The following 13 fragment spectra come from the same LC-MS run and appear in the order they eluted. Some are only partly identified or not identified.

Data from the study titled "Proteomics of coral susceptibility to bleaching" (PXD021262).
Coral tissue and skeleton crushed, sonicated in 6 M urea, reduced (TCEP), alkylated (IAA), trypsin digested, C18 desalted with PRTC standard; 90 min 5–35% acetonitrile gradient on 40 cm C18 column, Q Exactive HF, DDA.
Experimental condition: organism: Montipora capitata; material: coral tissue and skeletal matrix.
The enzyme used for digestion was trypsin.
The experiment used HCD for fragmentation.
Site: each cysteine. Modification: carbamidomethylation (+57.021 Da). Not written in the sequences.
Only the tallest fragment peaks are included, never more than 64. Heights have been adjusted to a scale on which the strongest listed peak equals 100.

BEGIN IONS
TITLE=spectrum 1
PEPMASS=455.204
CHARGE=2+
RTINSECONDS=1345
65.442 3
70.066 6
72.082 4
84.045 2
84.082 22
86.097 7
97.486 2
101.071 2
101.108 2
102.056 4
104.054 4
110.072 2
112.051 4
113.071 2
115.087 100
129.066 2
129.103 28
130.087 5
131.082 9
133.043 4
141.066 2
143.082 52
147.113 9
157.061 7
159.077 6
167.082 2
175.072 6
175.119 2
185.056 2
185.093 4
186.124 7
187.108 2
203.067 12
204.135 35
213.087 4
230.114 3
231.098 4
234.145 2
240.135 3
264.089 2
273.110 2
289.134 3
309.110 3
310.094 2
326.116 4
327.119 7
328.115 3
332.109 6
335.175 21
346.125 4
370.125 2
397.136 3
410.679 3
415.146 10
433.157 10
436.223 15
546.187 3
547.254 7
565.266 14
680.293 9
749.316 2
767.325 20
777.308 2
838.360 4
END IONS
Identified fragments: -
Call: unassigned

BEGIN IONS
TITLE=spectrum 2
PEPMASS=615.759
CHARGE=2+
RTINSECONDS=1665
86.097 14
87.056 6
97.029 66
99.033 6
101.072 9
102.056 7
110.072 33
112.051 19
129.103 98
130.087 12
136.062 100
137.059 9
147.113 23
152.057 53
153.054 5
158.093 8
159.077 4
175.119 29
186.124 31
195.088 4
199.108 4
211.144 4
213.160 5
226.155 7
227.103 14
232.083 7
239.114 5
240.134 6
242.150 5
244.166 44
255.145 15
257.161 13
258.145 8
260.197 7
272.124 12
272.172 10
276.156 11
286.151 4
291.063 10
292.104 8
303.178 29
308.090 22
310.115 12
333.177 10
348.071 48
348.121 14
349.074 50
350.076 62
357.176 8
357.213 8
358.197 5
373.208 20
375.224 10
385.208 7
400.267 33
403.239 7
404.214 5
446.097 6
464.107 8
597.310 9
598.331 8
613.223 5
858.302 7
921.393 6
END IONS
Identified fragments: 87.056 -> imm. N, 102.056 -> imm. E, 110.072 -> imm. H, 129.103 -> y1-H2O, 130.087 -> y1-NH3, 147.113 -> y1, 258.145 -> y2-H2O, 276.156 -> y2, 292.104 -> b3-H2O, 310.115 -> b3, 373.208 -> y3, 613.223 -> b6, 858.302 -> b8, 921.393 -> y8
Call: DGHTSDMNPEK
Certainty: 90%
Elemental formula: C48H75N15O21S | Calculated monoisotopic mass: 1229.4983 Da | Bond coverage: 5 of 10 | Order taken from the database: D1-H3, T4-D6, M7-N8

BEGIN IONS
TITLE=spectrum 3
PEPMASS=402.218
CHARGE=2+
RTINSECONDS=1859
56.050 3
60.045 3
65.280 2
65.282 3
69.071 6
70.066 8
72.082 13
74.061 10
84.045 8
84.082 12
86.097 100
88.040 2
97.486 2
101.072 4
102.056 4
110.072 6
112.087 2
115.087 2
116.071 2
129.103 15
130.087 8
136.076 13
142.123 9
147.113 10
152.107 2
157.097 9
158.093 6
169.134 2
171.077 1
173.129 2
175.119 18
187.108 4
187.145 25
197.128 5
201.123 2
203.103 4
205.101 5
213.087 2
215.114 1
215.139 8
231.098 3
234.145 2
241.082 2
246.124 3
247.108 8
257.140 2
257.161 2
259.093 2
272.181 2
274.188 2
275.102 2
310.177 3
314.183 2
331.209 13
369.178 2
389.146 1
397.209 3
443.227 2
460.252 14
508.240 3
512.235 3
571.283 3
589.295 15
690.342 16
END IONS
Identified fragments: 72.082 -> imm. V, 74.061 -> imm. T, 84.045 -> imm. E-H2O, 86.097 -> imm. L/I, 102.056 -> imm. E, 112.087 -> imm. R-NH3, 129.103 -> int GV-CO, 157.097 -> int GV, 158.093 -> y1-NH3, 175.119 -> y1, 187.145 -> a2, 197.128 -> b2-H2O, 203.103 -> int TE-CO, 213.087 -> int TE-H2O, 215.139 -> b2, 231.098 -> int TE, 241.082 -> int EE-H2O, 257.161 -> y2-NH3, 259.093 -> int EE, 274.188 -> y2, 314.183 -> y3-NH3, 331.209 -> y3, 443.227 -> y4-NH3, 460.252 -> y4, 512.235 -> b5-H2O, 571.283 -> y5-H2O, 589.295 -> y5, 690.342 -> y6
Call: ITEEGVR
Certainty: 95%
Elemental formula: C33H58N10O13 | Calculated monoisotopic mass: 802.4185 Da | Bond coverage: 6 of 6 | Order taken from the database: none

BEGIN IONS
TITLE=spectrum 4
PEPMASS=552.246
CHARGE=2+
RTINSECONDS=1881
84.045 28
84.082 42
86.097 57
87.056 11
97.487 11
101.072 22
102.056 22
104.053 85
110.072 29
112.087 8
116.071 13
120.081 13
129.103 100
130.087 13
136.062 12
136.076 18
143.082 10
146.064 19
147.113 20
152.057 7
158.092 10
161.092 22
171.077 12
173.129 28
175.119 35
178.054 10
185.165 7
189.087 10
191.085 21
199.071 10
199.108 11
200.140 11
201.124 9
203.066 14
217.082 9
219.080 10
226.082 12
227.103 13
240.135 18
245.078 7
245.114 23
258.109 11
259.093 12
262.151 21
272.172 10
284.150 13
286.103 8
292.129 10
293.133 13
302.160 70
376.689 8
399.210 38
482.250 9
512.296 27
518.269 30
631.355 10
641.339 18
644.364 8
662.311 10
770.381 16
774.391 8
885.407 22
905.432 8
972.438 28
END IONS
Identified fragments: 84.045 -> imm. E-H2O, 86.097 -> imm. L/I, 102.056 -> imm. E, 104.053 -> imm. M, 110.072 -> imm. H, 112.087 -> imm. R-NH3, 158.092 -> y1-NH3, 175.119 -> y1, 191.085 -> a2, 219.080 -> b2, 262.151 -> y2, 376.689 -> y6-H2O(2+), 399.210 -> y3, 512.296 -> y4, 641.339 -> y5, 770.381 -> y6, 885.407 -> y7, 972.438 -> y8
Call: MSDEEIHSR
Certainty: 99%
Elemental formula: C43H70N14O18S | Calculated monoisotopic mass: 1102.4713 Da | Bond coverage: 8 of 8 | Order taken from the database: none

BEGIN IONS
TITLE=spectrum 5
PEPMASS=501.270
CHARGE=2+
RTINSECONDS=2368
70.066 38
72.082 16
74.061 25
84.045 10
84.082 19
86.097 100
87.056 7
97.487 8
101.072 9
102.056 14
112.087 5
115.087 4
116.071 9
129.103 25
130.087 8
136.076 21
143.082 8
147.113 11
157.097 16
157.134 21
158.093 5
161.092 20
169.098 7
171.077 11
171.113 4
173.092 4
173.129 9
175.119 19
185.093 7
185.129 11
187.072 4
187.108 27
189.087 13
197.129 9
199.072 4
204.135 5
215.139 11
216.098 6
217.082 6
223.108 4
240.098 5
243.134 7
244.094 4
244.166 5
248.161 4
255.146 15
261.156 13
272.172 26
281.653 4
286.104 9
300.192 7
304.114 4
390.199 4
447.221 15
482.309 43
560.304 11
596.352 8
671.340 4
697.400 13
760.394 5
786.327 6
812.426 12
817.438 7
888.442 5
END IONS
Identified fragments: -
Call: not identified

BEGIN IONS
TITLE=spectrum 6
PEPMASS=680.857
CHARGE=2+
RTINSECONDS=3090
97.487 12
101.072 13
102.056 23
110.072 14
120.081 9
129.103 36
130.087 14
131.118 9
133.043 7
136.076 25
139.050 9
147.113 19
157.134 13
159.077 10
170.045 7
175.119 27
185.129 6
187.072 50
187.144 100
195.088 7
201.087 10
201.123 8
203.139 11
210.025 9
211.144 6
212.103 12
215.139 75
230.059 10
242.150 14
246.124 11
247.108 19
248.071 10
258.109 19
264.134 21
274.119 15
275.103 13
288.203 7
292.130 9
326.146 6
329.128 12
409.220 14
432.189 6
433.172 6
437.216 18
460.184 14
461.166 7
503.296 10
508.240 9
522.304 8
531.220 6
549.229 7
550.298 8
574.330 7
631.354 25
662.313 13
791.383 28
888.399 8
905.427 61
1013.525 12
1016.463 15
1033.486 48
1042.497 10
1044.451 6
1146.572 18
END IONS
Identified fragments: 101.072 -> imm. Q, 133.043 -> imm. C(cam), 175.119 -> y1, 187.144 -> a2, 215.139 -> b2, 242.150 -> int IQ, 288.203 -> y2, 503.296 -> y4, 508.240 -> y9-H2O(2+), 574.330 -> y5, 631.354 -> y6, 791.383 -> y7, 888.399 -> y8-NH3, 905.427 -> y8, 1016.463 -> y9-NH3, 1033.486 -> y9, 1146.572 -> y10
Call: TLIQNCGANTIR
Certainty: 99%
Elemental formula: C55H97N19O19S | Calculated monoisotopic mass: 1359.6929 Da | Bond coverage: 9 of 11 | Order taken from the database: T1-L2, N9-T10

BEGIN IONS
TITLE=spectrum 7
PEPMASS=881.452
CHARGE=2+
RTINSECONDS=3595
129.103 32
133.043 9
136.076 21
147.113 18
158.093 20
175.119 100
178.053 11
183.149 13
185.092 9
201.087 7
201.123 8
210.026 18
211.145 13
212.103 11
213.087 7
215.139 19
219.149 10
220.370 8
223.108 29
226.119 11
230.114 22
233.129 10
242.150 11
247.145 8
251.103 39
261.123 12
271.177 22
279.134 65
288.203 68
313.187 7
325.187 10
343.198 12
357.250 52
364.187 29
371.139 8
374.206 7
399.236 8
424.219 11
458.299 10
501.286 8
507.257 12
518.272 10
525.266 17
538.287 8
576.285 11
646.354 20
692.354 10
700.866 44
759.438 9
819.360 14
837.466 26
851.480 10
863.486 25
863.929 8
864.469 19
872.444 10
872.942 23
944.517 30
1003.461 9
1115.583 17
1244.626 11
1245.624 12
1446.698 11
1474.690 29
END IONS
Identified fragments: 158.093 -> y1-NH3, 175.119 -> y1, 212.103 -> int SAA-H2O, 219.149 -> a2, 230.114 -> int SAA, 247.145 -> b2, 271.177 -> y2-NH3, 288.203 -> y2, 343.198 -> int ISAA, 399.236 -> y3-H2O, 518.272 -> b4, 646.354 -> y6, 692.354 -> y13-NH3(2+), 700.866 -> y13(2+), 759.438 -> y7, 872.444 -> p-H2O(2+), 872.942 -> p-NH3(2+), 944.517 -> y9, 1003.461 -> b9, 1115.583 -> y11, 1244.626 -> y12, 1245.624 -> y12 13C, 1446.698 -> a14, 1474.690 -> b14
Call: VFDREGNGQISAAELR
Certainty: 99%
Elemental formula: C74H120N24O26 | Calculated monoisotopic mass: 1760.8806 Da | Bond coverage: 9 of 15 | Order taken from the database: V1-F2, G6-N7, G8-Q9, S11-E14

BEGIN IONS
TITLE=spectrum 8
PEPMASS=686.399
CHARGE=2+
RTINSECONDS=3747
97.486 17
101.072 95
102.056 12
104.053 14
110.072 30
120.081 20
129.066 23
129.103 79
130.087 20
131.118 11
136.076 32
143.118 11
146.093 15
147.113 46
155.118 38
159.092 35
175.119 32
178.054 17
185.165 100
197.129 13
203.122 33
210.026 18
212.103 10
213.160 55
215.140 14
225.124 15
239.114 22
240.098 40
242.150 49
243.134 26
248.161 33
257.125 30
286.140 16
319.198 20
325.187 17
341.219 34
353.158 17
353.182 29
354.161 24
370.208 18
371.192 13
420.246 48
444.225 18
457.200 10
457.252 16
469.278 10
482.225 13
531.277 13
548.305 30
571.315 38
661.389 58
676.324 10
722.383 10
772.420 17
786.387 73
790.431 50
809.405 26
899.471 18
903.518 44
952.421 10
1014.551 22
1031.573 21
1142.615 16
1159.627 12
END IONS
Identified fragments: 101.072 -> imm. Q, 102.056 -> imm. E, 129.103 -> y1-H2O, 130.087 -> y1-NH3, 147.113 -> y1, 185.165 -> a2, 213.160 -> b2, 248.161 -> y2, 319.198 -> y3, 341.219 -> b3, 353.182 -> int QLE-H2O, 370.208 -> int LQQ, 371.192 -> int QLE, 420.246 -> y4, 469.278 -> b4, 531.277 -> y5-NH3, 548.305 -> y5, 571.315 -> y10-H2O(2+), 661.389 -> y6, 772.420 -> y7-H2O, 790.431 -> y7, 903.518 -> y8, 1014.551 -> y9-NH3, 1031.573 -> y9, 1142.615 -> y10-NH3, 1159.627 -> y10
Call: VLQQLELQTATK
Certainty: 99%
Elemental formula: C60H106N16O20 | Calculated monoisotopic mass: 1370.7769 Da | Bond coverage: 10 of 11 | Order taken from the database: V1-L2

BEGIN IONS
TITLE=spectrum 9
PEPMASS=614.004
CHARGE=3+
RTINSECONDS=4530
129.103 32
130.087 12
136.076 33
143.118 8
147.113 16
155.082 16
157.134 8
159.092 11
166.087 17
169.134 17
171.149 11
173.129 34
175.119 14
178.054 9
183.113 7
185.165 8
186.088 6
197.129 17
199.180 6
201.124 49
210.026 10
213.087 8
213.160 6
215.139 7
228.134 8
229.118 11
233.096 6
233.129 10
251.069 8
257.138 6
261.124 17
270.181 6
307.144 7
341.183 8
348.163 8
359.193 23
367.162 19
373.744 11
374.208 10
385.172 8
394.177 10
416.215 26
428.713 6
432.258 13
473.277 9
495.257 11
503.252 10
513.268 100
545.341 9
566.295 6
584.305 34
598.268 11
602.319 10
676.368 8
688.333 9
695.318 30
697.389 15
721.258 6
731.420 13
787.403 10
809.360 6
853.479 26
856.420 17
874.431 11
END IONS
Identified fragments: 129.103 -> y1-H2O, 130.087 -> y1-NH3, 136.076 -> imm. Y, 147.113 -> y1, 155.082 -> int PG, 169.134 -> a2, 173.129 -> int SI-CO, 183.113 -> int SI-H2O, 185.165 -> int VI-CO, 186.088 -> int GQ, 197.129 -> b2, 201.124 -> int SI, 213.087 -> int PD, 213.160 -> int VI, 233.129 -> int PY-CO, 257.138 -> y5(2+), 261.124 -> int PY, 270.181 -> int IGV, 341.183 -> y3-H2O, 359.193 -> y3, 367.162 -> int PGPD, 374.208 -> int PYI, 416.215 -> y4, 473.277 -> b4, 495.257 -> y5-H2O, 503.252 -> int PYIE, 513.268 -> y5, 566.295 -> y6-H2O, 584.305 -> y6, 602.319 -> b5, 688.333 -> int PYIEGQ, 697.389 -> y7, 787.403 -> b7, 853.479 -> y9, 856.420 -> b8-H2O, 874.431 -> b8
Call: VPYIEGQSIGVIAPGPDK
Certainty: 99%
Elemental formula: C84H134N20O26 | Calculated monoisotopic mass: 1838.9778 Da | Bond coverage: 12 of 17 | Order taken from the database: V1-P2, Y3-I4, G6-Q7, G10-V11, P16-D17

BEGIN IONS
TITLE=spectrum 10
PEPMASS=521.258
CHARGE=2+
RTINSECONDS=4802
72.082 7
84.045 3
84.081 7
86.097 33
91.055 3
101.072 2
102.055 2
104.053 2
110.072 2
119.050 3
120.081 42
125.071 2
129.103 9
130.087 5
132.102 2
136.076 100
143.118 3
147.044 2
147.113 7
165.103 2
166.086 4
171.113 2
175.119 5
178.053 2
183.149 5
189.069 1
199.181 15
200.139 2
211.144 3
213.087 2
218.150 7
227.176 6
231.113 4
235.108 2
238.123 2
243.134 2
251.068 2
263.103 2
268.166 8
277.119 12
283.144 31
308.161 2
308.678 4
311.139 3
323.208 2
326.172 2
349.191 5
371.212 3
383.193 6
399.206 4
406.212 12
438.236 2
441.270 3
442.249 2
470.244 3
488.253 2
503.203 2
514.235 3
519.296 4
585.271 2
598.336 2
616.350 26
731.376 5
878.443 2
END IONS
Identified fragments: 84.081 -> imm. K-NH3, 86.097 -> imm. L/I, 104.053 -> imm. M, 120.081 -> imm. F, 129.103 -> y1-H2O, 130.087 -> y1-NH3, 136.076 -> imm. Y, 143.118 -> int LG-CO, 147.113 -> y1, 171.113 -> int LG, 183.149 -> int PL-CO, 189.069 -> int GM, 200.139 -> y2-H2O, 211.144 -> int PL, 213.087 -> int DP, 218.150 -> y2, 235.108 -> int FD-CO, 263.103 -> int FD, 268.166 -> int PLG, 283.144 -> a2, 308.678 -> y6(2+), 311.139 -> b2, 326.172 -> int DPL, 349.191 -> y3, 383.193 -> int DPLG, 399.206 -> int PLGM, 406.212 -> y4, 470.244 -> int PLGMA, 519.296 -> y5, 616.350 -> y6, 731.376 -> y7, 878.443 -> y8
Call: YFDPLGMAK
Certainty: 99%
Elemental formula: C49H72N10O13S | Calculated monoisotopic mass: 1040.5001 Da | Bond coverage: 8 of 8 | Order taken from the database: none

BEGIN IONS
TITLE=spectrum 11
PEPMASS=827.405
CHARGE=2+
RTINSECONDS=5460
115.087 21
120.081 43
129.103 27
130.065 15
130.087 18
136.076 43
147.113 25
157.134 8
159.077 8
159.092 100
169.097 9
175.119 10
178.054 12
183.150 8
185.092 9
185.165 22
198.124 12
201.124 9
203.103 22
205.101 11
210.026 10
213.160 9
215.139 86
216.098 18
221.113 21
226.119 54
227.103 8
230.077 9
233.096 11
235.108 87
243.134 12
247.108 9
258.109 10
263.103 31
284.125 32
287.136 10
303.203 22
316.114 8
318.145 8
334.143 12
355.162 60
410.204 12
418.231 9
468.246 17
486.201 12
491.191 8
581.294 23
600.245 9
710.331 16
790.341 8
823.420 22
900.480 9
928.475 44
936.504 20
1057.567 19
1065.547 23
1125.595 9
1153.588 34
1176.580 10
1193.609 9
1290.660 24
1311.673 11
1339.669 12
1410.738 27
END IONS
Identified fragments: 120.081 -> imm. F, 129.103 -> y1-H2O, 130.087 -> y1-NH3, 136.076 -> imm. Y, 147.113 -> y1, 235.108 -> a2, 263.103 -> b2, 303.203 -> y3, 355.162 -> int PQE, 418.231 -> y4, 468.246 -> int PQEL, 581.294 -> y5, 710.331 -> y6, 823.420 -> y7, 936.504 -> y8, 1065.547 -> y9, 1176.580 -> y10-NH3, 1193.609 -> y10, 1290.660 -> y11
Call: DFTPQELLEYDGVK
Certainty: 99%
Elemental formula: C75H112N16O26 | Calculated monoisotopic mass: 1652.7934 Da | Bond coverage: 11 of 13 | Order taken from the database: D1-F2, G12-V13

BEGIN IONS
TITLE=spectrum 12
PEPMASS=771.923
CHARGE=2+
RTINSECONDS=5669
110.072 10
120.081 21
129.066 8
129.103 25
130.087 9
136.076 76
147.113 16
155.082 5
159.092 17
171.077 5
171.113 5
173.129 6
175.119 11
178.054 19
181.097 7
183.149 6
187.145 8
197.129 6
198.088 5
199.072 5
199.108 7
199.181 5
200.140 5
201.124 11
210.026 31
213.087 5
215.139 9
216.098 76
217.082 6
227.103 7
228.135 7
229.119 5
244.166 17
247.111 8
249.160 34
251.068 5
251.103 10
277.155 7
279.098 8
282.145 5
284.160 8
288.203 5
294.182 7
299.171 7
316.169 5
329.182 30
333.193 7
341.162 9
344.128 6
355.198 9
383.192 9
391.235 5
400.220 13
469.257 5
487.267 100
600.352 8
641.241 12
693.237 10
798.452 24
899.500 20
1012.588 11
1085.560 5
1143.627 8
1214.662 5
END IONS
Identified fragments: 129.103 -> y1-H2O, 130.087 -> y1-NH3, 147.113 -> y1, 155.082 -> int PG, 159.092 -> imm. W, 171.113 -> int TP-CO, 181.097 -> int TP-H2O, 187.145 -> int IT-CO, 197.129 -> int IT-H2O, 198.088 -> b2-H2O, 199.072 -> b2-NH3, 199.108 -> int TP, 200.140 -> int NL-CO, 215.139 -> int IT, 216.098 -> b2, 228.135 -> int NL, 299.171 -> int NLA, 316.169 -> y2-NH3, 329.182 -> b3, 333.193 -> y2, 341.162 -> int PGW, 383.192 -> b4-NH3, 400.220 -> b4, 469.257 -> y4-H2O, 487.267 -> y4, 600.352 -> y5, 798.452 -> y7, 899.500 -> y8, 1012.588 -> y9, 1143.627 -> y10, 1214.662 -> y11
Call: TNLAMITPTLPGWK
Certainty: 99%
Elemental formula: C71H115N17O19S | Calculated monoisotopic mass: 1541.8276 Da | Bond coverage: 10 of 13 | Order taken from the database: T1-N2, P8-T9, P11-G12

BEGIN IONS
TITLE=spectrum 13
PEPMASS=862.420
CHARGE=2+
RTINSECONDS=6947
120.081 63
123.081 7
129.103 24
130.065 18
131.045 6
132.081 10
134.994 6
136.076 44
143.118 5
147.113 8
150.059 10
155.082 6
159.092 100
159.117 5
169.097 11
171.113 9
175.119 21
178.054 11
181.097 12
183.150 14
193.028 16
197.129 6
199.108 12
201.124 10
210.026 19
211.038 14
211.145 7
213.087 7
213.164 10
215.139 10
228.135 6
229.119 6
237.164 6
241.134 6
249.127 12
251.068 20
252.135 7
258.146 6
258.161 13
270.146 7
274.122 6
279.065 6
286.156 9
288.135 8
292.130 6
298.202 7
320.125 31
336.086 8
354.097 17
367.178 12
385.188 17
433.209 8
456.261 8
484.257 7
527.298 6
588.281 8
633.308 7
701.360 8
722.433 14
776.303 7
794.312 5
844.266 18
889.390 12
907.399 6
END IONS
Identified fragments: -
Call: no confident match